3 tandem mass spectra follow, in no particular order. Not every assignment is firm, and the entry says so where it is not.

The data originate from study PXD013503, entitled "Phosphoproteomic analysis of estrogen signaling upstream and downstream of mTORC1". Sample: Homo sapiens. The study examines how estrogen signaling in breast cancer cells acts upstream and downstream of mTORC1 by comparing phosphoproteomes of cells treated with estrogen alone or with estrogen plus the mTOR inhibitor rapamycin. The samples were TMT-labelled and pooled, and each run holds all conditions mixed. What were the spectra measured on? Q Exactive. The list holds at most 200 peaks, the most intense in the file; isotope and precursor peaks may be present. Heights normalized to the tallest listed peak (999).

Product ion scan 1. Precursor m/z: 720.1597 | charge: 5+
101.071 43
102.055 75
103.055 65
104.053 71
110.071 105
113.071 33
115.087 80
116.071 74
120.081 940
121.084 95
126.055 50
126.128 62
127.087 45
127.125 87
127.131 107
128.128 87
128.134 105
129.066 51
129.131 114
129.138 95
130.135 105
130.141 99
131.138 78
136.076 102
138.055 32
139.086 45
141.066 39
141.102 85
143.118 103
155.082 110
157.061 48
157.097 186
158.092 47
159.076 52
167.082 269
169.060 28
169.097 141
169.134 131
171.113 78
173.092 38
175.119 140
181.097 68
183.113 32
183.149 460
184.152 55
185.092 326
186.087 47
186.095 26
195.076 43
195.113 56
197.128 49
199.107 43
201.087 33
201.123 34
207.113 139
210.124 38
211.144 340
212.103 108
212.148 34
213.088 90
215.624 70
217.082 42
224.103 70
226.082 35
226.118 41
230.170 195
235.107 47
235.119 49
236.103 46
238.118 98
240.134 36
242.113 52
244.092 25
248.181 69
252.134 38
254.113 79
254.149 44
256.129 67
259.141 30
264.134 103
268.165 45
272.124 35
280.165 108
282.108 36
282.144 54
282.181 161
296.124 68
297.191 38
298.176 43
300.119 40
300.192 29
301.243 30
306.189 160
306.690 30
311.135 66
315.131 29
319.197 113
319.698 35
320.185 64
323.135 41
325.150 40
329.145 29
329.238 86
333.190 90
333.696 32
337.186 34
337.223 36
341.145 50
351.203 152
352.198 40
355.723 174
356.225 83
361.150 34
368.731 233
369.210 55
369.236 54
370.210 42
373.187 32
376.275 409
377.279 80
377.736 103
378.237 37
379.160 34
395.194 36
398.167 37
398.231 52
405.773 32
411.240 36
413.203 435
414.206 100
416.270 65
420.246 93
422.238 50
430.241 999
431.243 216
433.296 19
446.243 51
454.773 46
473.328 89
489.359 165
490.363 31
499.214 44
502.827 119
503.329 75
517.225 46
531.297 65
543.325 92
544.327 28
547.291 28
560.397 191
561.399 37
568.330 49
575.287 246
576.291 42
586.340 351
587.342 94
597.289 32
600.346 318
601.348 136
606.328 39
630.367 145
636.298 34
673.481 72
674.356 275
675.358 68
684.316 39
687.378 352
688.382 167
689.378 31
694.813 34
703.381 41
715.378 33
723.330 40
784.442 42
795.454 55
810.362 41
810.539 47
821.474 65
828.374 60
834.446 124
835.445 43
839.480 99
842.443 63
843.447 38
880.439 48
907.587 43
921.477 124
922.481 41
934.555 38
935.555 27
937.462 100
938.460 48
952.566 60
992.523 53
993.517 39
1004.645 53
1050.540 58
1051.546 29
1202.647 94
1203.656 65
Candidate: unknown

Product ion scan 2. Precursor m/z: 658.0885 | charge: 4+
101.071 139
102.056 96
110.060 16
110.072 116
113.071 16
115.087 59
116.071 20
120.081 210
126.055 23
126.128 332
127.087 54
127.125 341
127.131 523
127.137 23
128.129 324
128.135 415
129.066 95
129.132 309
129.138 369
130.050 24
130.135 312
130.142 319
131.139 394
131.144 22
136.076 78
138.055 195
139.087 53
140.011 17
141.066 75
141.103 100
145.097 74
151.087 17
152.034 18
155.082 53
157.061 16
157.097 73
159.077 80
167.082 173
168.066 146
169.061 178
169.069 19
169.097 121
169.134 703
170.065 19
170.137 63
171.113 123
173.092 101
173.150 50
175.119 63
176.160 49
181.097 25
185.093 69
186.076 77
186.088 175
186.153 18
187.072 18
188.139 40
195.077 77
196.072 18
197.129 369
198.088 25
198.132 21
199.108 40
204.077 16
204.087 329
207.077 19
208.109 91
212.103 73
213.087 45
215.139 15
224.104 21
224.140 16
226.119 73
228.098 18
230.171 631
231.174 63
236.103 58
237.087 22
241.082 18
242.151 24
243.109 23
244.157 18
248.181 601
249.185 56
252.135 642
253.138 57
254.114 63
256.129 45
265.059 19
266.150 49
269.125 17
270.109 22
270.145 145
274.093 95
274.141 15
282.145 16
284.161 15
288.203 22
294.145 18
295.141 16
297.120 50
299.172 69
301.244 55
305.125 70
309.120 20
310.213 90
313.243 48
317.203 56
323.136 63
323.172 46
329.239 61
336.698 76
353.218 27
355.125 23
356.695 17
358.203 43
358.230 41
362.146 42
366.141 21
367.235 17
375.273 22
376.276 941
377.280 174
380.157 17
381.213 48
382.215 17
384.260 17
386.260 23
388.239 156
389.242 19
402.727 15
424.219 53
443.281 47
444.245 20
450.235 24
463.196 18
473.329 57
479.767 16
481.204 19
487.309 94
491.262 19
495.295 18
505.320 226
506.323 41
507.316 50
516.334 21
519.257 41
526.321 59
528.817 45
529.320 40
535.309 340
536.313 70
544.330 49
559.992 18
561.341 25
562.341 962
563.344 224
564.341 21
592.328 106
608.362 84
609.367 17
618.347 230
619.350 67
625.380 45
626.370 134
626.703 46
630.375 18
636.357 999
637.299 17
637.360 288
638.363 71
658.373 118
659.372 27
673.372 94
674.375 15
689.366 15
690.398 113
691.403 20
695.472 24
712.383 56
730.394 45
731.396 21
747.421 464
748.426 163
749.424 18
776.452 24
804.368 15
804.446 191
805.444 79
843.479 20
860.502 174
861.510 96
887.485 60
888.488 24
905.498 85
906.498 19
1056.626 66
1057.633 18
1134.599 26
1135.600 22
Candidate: no confident match

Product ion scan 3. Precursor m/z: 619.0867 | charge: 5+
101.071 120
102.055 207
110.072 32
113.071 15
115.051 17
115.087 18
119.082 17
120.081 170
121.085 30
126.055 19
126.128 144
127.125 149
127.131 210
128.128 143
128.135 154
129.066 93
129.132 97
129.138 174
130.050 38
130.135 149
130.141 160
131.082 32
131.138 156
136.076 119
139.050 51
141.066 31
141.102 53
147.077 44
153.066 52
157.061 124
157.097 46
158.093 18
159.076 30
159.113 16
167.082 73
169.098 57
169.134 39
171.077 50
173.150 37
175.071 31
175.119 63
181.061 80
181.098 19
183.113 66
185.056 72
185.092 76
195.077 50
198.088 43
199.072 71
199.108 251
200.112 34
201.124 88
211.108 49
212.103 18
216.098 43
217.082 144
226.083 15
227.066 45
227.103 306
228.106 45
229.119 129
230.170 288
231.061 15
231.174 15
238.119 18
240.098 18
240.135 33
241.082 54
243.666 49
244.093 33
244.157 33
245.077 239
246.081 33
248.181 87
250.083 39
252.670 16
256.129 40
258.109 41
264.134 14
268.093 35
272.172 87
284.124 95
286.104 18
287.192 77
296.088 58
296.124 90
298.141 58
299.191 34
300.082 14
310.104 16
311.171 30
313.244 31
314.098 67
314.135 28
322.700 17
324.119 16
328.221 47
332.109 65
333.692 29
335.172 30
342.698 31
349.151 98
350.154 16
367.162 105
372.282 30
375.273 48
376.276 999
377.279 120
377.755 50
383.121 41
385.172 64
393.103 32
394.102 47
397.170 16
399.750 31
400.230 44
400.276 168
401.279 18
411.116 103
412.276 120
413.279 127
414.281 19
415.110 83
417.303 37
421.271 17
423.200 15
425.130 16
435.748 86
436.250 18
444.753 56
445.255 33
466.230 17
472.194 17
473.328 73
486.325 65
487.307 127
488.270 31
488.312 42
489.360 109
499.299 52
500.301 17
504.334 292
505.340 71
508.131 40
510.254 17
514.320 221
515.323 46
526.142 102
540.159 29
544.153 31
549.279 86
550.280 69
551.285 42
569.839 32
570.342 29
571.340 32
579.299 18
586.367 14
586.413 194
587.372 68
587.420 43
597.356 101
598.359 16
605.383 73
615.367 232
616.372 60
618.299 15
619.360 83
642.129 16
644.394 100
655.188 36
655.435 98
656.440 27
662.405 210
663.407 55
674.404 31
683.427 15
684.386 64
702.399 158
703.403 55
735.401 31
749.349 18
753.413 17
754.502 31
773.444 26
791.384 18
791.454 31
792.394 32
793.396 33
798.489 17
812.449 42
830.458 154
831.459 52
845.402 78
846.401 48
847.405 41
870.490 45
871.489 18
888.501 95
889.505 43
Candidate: no confident match